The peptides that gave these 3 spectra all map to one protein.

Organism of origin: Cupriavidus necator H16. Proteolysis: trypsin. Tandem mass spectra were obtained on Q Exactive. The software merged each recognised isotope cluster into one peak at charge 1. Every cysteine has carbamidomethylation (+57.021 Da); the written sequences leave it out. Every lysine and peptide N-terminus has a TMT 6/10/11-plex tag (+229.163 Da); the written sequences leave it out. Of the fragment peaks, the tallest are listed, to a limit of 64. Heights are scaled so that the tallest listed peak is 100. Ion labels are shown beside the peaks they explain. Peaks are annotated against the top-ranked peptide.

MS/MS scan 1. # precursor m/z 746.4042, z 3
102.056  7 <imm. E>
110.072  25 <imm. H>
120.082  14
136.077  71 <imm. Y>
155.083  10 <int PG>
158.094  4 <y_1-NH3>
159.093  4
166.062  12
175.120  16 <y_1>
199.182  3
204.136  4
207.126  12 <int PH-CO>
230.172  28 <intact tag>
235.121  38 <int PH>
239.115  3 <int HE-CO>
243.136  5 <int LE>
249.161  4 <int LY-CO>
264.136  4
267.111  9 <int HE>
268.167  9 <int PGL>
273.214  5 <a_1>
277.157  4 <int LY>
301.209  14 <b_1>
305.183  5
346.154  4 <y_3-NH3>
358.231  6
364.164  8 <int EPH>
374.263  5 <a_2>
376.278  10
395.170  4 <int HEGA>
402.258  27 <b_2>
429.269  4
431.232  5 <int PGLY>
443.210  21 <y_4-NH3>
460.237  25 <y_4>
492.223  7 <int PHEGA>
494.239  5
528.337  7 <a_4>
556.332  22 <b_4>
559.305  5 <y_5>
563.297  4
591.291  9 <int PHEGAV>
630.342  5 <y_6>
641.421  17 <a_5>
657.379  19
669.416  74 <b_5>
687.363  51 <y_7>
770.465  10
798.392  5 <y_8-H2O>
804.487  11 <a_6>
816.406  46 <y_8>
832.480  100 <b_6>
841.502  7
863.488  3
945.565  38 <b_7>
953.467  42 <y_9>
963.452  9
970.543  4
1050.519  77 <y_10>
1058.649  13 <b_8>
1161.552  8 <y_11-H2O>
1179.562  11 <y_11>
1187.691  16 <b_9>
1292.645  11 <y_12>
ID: ATPGLYILEPHEGAVPGMR
Estimated confidence: 99%
Other contenders: none

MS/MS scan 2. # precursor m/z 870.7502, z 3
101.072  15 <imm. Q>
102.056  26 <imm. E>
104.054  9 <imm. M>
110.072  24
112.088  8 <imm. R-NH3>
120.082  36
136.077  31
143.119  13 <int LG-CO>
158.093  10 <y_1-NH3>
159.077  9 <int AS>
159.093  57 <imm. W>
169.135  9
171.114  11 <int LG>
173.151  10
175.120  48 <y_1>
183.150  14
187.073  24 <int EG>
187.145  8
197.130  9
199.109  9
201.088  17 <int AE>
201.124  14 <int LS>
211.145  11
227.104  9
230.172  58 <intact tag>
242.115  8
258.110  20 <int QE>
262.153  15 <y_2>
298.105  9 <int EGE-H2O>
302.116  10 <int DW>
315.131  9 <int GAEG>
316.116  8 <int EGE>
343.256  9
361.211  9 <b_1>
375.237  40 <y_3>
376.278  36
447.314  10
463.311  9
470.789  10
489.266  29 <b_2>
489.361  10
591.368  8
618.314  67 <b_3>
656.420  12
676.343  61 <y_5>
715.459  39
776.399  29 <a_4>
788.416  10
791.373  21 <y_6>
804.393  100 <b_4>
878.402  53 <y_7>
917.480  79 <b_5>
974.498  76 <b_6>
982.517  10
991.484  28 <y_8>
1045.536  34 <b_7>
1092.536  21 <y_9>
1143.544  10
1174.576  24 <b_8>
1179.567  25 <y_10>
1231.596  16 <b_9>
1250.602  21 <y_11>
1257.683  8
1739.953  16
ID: MQEWLGAEGEASTLSDWDISR
Estimated confidence: 99%
Other contenders: none

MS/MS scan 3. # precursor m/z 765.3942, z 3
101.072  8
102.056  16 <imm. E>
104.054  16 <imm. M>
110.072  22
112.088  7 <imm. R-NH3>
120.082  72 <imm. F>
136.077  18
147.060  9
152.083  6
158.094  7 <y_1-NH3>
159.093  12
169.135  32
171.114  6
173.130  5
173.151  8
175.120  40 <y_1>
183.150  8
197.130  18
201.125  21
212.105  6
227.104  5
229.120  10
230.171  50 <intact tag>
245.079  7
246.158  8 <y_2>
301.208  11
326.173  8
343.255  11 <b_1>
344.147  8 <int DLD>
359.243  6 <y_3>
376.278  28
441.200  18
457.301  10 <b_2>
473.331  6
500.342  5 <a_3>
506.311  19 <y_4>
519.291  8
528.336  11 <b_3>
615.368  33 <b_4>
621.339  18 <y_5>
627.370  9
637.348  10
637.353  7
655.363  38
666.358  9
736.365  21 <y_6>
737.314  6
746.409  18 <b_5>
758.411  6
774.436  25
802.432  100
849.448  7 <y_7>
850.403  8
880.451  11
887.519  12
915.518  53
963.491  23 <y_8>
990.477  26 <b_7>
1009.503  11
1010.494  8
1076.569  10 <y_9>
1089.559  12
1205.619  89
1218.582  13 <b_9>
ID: LNASMEDLDLNLDDFIAR
Estimated confidence: 90%
Other contenders: none

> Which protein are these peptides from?
Methionine--tRNA ligase (metG, Q0K7K0).

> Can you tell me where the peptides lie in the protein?
MQEWLGAEGEASTLSDWDISR (218-238), LNASMEDLDLNLDDFIAR (367-384), ATPGLYILEPHEGAVPGMR (666-684).

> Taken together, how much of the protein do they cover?
Of the 686 residues in the protein, the peptides cover 58, or 8%.